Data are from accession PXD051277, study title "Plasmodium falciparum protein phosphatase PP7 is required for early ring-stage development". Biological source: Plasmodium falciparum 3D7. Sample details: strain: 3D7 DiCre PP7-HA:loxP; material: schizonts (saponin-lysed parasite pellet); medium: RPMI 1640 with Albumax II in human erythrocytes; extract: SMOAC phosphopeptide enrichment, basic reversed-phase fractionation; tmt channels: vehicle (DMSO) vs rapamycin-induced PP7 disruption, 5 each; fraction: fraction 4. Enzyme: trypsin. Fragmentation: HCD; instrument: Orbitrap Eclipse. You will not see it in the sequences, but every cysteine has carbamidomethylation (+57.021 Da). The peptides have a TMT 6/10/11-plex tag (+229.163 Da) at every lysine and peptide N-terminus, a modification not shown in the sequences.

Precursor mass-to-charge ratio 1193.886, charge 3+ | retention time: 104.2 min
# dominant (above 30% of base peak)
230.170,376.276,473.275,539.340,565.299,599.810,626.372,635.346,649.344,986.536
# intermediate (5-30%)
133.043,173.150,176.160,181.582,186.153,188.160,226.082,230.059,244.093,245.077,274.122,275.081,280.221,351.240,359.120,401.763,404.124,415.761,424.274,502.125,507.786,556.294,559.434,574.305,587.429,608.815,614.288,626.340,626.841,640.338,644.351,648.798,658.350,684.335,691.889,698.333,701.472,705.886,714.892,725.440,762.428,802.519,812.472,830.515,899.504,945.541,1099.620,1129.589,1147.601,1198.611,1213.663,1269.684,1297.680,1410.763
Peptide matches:
* KNEDS[+79.9663]DS[+79.9663]VILCNEDENISSSVSYK (prob. 99%)
PTMs: phosphorylation on S5 and phosphorylation on S7 | Calculated monoisotopic mass: 3578.6345 Da | Share of listed intensity explained: 61% | Backbone bonds with an ion: 14 of 23 | Precursor neutral mass: 3578.636 Da | Stretches of unproven order: S5-D6, S7-E15
Identified fragments:
imm(C(cam))	133.043
NE-H2O internal	226.082
cleaved tag	230.170
NE internal	244.093
ED internal	245.077
LC internal	274.122
CN internal	275.081
b2++	351.240
NED internal	359.120
y1	376.276
CNE internal	404.124
b3++	415.761
b4++	473.275
b5-H3PO4++	507.786
y2	539.340
a1	559.434
b6-H3PO4++	565.299
b1	587.429
b6++	614.288
y3	626.372
b7-H3PO4++	648.798
b8-H3PO4++	698.333
b2	701.472
y4	725.440
a3	802.519
y5	812.472
b3	830.515
y6	899.504
b4	945.541
y7	986.536
y8	1099.620
b6-H3PO4	1129.589
y9	1213.663